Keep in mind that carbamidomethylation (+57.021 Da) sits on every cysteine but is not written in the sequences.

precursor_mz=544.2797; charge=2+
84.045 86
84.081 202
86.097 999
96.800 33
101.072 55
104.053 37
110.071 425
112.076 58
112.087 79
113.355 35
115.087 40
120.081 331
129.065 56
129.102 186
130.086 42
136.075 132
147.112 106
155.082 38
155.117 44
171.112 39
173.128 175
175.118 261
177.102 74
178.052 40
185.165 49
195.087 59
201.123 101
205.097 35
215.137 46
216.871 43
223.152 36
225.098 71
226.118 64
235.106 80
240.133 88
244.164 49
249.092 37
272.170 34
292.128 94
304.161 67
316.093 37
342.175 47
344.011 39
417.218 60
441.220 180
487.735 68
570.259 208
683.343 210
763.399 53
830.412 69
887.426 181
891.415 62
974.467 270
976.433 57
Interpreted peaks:
L/I immonium 86.097
H immonium 110.071
F immonium 120.081
y(8) 974.467
y(1) 175.118
y(5) 683.343
y(4) 570.259
y(7) 887.426
y(3) 441.220
a(2) 173.128
b(2) 201.123
SGF internal 292.128
b(3)-H2O 240.133
E-H2O immonium 84.045
R-NH3 immonium 112.087
GF-CO internal 177.102
y(6) 830.412
y(8)++ 487.735
y(2) 304.161
y(5)++ 342.175
GF internal 205.097
Best match: LSGFLEHER, probability 0.99
Theoretical neutral mass: 1086.5458 Da
Error: -0.9 ppm
Matched intensity: 67%
Protein: Sperm antigen with calponin homology and coiled-coil domains 1 (Specc1, A0A0G2K5D7)
Location: 518-526
Order not shown by the fragments: none

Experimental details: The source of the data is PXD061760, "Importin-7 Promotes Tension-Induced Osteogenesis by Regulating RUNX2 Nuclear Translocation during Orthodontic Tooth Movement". Sample source (organism): Rattus norvegicus. Sample details: material: bone marrow mesenchymal stem cells (lysate); pull-down: anti-IPO7 antibody; extract: immunoprecipitate. Cleaved with trypsin. Acquisition instrument: Q Exactive. Note that fragments of known charge are reported as if singly charged.